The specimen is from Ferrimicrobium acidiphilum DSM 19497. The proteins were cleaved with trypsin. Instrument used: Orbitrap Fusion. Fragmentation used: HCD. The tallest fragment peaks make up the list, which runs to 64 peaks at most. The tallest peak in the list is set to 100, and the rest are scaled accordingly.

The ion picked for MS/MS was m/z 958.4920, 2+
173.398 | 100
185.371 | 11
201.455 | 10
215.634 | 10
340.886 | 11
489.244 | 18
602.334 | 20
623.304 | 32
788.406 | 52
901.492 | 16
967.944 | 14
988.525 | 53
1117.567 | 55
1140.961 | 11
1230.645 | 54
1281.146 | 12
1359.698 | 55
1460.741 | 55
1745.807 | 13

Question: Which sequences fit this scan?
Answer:
- AVGDLTELESLWIQEGR	very strong

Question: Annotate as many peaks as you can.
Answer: y4+ (489.244), y5+ (602.334), y6+ (788.406), y7+ (901.492), y8+ (988.525), y9+ (1117.567), y10+ (1230.645), y11+ (1359.698), y12+ (1460.741)